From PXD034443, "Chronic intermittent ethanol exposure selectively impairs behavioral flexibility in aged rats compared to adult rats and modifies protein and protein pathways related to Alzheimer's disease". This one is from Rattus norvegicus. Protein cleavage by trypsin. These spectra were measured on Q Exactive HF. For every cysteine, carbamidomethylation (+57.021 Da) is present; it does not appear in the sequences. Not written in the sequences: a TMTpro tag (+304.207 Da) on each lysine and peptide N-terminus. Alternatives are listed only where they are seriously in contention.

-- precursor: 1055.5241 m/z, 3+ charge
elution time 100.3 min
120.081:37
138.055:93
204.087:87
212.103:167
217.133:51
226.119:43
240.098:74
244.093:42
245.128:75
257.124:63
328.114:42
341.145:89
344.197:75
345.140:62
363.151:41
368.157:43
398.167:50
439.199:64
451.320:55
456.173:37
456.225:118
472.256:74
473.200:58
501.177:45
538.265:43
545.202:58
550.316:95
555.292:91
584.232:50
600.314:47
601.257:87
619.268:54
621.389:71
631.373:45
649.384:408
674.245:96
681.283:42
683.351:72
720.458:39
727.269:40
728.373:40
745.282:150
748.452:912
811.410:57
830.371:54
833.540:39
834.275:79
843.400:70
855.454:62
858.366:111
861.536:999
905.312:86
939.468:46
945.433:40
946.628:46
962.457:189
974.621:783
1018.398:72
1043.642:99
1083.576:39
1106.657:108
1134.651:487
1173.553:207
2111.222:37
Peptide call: GTSVVLICPQDGM[Oxidation]EAIPNPFVQQQDT (prob. 90%)
Chemical formula: C130[13C]7H219N33[15N]2O46S2; Calculated monoisotopic mass: 3163.5490 Da; Precursor error: +0.5 ppm; Matched intensity: 79%; Bonds covered: 10 of 25; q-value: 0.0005; From protein: U6 snRNA-associated Sm-like protein LSm7 (Lsm7, A0A8I5ZMR4); Residues: 116-141; Protein's organism: Rattus norvegicus; Residues whose order the peaks leave open: G1-S3, P9-I16, P17-N18, P19-V21, Q24-T26
Peak assignments:
120.081:37 (imm(F))
138.055:93 (unknown)
204.087:87 (unknown)
212.103:167 (int. PN)
217.133:51 (int. PF-28)
226.119:43 (int. PQ)
240.098:74 (unknown)
244.093:42 (int. QD)
245.128:75 (int. PF)
257.124:63 (int. QQ)
328.114:42 (unknown)
341.145:89 (int. PQD)
344.197:75 (int. PFV)
345.140:62 (y3-18)
363.151:41 (y3)
368.157:43 (unknown)
398.167:50 (int. PQDG)
439.199:64 (unknown)
451.320:55 (unknown)
456.173:37 (unknown)
456.225:118 (int. PNPF)
472.256:74 (int. PFVQ)
473.200:58 (y4-18)
501.177:45 (int. CPQD)
538.265:43 (unknown)
545.202:58 (int. PQDGM[Oxidation])
550.316:95 (b3)
555.292:91 (int. PNPFV)
584.232:50 (unknown)
600.314:47 (int. PFVQQ)
601.257:87 (y5-18)
619.268:54 (y5)
621.389:71 (a4)
631.373:45 (b4-18)
649.384:408 (b4)
674.245:96 (int. PQDGM[Oxidation]E)
681.283:42 (unknown)
683.351:72 (int. PNPFVQ)
720.458:39 (a5)
727.269:40 (unknown)
728.373:40 (int. PFVQQQ)
745.282:150 (unknown)
748.452:912 (b5)
811.410:57 (unknown)
830.371:54 (unknown)
833.540:39 (a6)
834.275:79 (unknown)
843.400:70 (unknown)
855.454:62 (unknown)
858.366:111 (unknown)
861.536:999 (b6)
905.312:86 (unknown)
939.468:46 (unknown)
945.433:40 (y8-17)
946.628:46 (a7)
962.457:189 (y8)
974.621:783 (b7)
1018.398:72 (unknown)
1043.642:99 (unknown)
1083.576:39 (unknown)
1106.657:108 (a8)
1134.651:487 (b8)
1173.553:207 (y10)
2111.222:37 (unknown)